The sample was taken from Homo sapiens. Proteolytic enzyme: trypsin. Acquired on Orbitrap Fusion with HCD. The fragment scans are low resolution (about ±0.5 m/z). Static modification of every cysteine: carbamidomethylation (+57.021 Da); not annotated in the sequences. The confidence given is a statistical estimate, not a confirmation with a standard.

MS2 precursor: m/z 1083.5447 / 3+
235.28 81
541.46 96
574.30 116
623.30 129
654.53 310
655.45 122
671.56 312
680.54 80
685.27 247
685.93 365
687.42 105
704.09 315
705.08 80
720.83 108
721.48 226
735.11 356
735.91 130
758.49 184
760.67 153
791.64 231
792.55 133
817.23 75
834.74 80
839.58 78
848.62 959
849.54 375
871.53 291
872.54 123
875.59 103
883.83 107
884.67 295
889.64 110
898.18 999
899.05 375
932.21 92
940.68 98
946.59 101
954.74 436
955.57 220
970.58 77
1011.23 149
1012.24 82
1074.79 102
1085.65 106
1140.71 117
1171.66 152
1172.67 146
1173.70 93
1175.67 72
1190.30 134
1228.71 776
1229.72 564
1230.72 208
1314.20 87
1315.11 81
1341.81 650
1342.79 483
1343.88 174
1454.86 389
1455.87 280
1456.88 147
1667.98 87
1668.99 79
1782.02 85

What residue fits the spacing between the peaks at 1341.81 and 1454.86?
The peaks are 113.05 apart, matching leucine or isoleucine (L/I) with residue mass 113.08.

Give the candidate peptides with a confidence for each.
ADSDPHGPHTCGHVLNVIIGSNVLALAEAQR (very high, 99%)

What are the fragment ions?
574.30 y5; 623.30 b6; 671.56 y13^2; 685.27 b13^2; 687.42 y6; 735.11 b14^2; 758.49 y7; 760.67 b22^3; 791.64 b15^2; 834.74 y16^2; 839.58 b16-18^2; 848.62 b16^2; 871.53 y8; 872.54 y8 13C; 898.18 b17^2; 940.68 y18^2; 954.74 b18^2; 970.58 y9; 1011.23 b19^2; 1171.66 y11; 1175.67 b11; 1228.71 y12; 1229.72 y12 13C; 1341.81 y13; 1342.79 y13 13C; 1454.86 y14; 1455.87 y14 13C; 1667.98 y16; 1668.99 y16 13C